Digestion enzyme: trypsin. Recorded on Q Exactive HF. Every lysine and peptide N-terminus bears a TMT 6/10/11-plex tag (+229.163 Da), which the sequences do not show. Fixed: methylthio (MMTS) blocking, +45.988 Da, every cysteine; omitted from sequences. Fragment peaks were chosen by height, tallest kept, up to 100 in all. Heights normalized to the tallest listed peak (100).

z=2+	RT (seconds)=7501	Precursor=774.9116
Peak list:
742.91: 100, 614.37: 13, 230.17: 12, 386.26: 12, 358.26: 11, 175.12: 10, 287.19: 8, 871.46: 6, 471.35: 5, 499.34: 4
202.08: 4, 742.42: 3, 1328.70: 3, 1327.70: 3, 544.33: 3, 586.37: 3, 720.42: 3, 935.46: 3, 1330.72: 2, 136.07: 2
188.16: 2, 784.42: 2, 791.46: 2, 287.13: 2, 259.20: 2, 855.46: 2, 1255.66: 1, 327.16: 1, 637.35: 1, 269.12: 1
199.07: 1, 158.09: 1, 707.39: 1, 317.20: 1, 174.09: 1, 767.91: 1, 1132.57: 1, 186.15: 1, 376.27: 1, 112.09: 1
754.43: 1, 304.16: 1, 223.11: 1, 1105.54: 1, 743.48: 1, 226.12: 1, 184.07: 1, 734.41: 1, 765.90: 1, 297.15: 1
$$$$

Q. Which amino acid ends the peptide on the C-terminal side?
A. R (arginine).

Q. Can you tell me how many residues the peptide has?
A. The peptide is 12 residues long.

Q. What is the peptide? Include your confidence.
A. GVIDM[Oxidation]GNSLIER
Assignment confidence: very strong

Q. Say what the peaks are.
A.
| m/z | ion |
|---|---|
| 175.12 | y1 |
| 304.16 | y2 |
| 935.46 | y8 |
| 287.19 | b1 |
| 386.26 | b2 |
| 499.34 | b3 |
| 614.37 | b4 |
| 1132.57 | b9 |
| 158.09 | y1-NH3 |
| 287.13 | y2-NH3 |
| 871.46 | y8-CH4SO |
| 754.43 | b6-CH4SO |
| 259.20 | a1 |
| 358.26 | a2 |
| 471.35 | a3 |
| 586.37 | a4 |
| 742.91 | precursor-CH4SO^2 |
| 765.90 | precursor-H2O^2 |
| 112.09 | immonium R-NH3 |
| 230.17 | whole tag |

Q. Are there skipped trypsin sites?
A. No missed sites.

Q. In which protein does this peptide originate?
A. Spectrin alpha chain, non-erythrocytic 1 (Sptan1, P16546, Mus musculus), residues 1608 to 1619; the same sequence is also encoded elsewhere (other genes: 3).